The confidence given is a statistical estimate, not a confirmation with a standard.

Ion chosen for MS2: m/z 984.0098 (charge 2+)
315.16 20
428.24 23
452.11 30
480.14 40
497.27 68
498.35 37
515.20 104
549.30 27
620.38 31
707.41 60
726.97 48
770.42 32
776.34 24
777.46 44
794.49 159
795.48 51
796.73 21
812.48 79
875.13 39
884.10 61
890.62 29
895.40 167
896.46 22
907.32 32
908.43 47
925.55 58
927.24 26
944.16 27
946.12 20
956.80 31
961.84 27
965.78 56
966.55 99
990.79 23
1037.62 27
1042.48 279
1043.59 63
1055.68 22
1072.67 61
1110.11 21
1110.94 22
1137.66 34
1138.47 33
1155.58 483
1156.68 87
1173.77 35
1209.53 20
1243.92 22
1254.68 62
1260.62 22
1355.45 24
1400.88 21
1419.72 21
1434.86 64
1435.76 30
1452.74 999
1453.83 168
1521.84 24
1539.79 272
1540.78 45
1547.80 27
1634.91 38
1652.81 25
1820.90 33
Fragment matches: 549.30 (y4), 620.38 (y5), 707.41 (y6), 895.40 (y8), 1042.48 (y9), 1155.58 (y10), 1254.68 (y11), 1452.74 (y13), 726.97 (y13²⁺), 1539.79 (y14), 770.42 (y14²⁺), 1652.81 (y15), 884.10 (y16²⁺), 428.24 (b4), 515.20 (b5), 812.48 (b8), 925.55 (b9), 1072.67 (b10), 1173.77 (b11), 1260.62 (b12), 1547.80 (b15), 1820.90 (b17), 776.34 (y7-H2O), 1137.66 (y10-H2O), 1434.86 (y13-H2O), 1521.84 (y14-H2O), 497.27 (b5-H2O), 908.43 (b9-NH3), 1055.68 (b10-NH3), 1400.88 (b14-H2O), 794.49 (b8-H2O or y7), 896.46 (y8 13C), 1043.59 (y9 13C), 1453.83 (y13 13C), 1540.78 (y14 13C)
Hits:
1. SLNLSPTVLFTSSAESWK	0.99
Monoisotopic mass: 1966.0048 Da
Matched intensity: 79%
Cleavages seen: 14 of 17
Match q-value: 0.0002
Order not fixed by the main ion series: S1-L2, P6-T7, S16-W17

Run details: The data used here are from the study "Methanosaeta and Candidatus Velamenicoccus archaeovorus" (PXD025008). Conditions of this sample: run type: fraction series; organism: Methanosaeta and Candidatus Velamenicoccus archaeovorus (enrichment culture); material: cells; medium: methanogenic medium with limonene as carbon source; extract: 10 000 S pellet (10kS cells); fraction: gel slice 01. The peptides result from digestion with trypsin. Note that the data were acquired on LTQ Orbitrap Velos with CID fragmentation. Fragment m/z values are accurate only to about 0.5.